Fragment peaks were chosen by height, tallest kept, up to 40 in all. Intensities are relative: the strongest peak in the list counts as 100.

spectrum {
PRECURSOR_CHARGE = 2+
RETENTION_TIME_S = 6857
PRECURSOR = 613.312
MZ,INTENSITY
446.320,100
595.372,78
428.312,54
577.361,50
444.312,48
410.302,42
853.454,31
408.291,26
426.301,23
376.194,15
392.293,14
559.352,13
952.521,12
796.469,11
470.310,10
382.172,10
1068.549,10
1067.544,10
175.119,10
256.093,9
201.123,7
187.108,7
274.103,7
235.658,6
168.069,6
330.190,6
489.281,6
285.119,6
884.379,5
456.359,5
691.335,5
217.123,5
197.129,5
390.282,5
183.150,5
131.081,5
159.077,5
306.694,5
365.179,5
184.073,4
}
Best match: ASDVN[-17.0265]GPLINSR (70%) / something else (30%)
Peak identities: 131.081 = a2; 159.077 = b2; 175.119 = y1; 256.093 = b3-H2O; 274.103 = b3; 376.194 = y3; 489.281 = y4; 853.454 = y8; 952.521 = y9; 1067.544 = y10; 1068.549 = y10+i

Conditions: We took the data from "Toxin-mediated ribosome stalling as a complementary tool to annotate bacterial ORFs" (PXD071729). The sample originates from Mycobacterium tuberculosis H37Rv. The protein sample was treated with trypsin for digestion. Spectra from Orbitrap Eclipse.